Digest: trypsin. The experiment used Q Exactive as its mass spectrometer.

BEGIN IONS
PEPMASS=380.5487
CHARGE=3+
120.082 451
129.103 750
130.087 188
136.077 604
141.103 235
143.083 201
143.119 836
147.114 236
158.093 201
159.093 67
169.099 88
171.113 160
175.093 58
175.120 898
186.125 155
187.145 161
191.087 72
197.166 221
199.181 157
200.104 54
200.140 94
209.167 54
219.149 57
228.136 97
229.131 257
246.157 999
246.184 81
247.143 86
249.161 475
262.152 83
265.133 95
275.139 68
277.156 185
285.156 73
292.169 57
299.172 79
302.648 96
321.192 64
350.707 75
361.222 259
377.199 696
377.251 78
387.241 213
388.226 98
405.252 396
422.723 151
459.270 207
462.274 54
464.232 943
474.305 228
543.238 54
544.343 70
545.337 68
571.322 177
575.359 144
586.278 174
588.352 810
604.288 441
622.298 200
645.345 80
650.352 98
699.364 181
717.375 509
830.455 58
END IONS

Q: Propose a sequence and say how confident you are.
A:
1. KYLLGTSMAR (confident)

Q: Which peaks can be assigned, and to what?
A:
y2 246.157
y4 464.232
y1 175.120
int(LG-CO) 143.119
y3 377.199
immonium Y 136.077
y7-H2O 717.375
int(YL-CO) 249.161
y6-H2O 604.288
b3 405.252
y2-NH3 229.131
b3-H2O 387.241
y1-NH3 158.093
y6 622.298
int(YL) 277.156
int(LG) 171.113
b5 575.359
b3-NH3 388.226
y6-H2O++ 302.648
b2-NH3 275.139
y8-H2O 830.455
b2 292.169

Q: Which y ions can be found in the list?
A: y1, y2, y3, y4 and y6.

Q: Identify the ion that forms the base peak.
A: That peak, m/z 246.157, is y2: the last 2 residues (AR), charge 1+.

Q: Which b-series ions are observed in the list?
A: b2, b3 and b5.